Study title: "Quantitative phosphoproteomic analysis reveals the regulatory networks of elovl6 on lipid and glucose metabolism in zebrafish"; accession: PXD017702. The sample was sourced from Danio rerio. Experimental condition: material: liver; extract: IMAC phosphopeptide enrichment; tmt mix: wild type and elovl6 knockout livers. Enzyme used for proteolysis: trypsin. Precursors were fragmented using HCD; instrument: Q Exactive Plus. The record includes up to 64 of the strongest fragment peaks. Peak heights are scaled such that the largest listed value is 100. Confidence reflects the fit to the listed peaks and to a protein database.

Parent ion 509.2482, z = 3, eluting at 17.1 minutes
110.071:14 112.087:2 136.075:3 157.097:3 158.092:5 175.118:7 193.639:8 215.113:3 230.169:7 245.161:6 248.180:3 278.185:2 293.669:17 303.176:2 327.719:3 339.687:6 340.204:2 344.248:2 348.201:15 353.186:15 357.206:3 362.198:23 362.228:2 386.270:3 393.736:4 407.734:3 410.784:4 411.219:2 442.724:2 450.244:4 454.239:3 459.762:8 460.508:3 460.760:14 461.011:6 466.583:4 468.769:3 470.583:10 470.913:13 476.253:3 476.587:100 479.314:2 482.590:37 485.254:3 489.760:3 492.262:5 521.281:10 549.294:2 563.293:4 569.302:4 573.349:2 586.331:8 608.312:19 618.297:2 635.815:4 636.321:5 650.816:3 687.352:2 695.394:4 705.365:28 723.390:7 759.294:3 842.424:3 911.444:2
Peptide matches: {"(tmt)-RMS(ph)HPSAFAGR": "99%"}
PTMs: a TMT 6/10/11-plex tag on the N-terminus and phosphorylation on S3 | Chemical formula: C59[13C]4H102N20[15N]O19PS | Calculated monoisotopic mass: 1524.7224 Da | Precursor mass error: +0.3 ppm | Cleavages seen: 8 of 10 | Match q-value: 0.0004 | Organism: Danio rerio
Assigned peaks: 175.118 y1, 303.176 y3, 450.244 y4, 521.281 y5, 608.312 y6, 705.365 y7, 353.186 y7^2+, 842.424 y8, 386.270 b1, 193.639 b1^2+, 158.092 y1-NH3, 215.113 y2-NH3, 687.352 y7-H2O, 911.444 y9-H3PO4, 586.331 b3-H3PO4, 293.669 b3-H3PO4^2+, 723.390 b4-H3PO4, 362.198 b4-H3PO4^2+, 454.239 b6-H3PO4^2+, 489.760 b7-H3PO4^2+, 563.293 b8-H3PO4^2+, 476.587 p-H3PO4^3+, 110.071 imm(H), 112.087 imm(R-NH3), 230.169 whole tag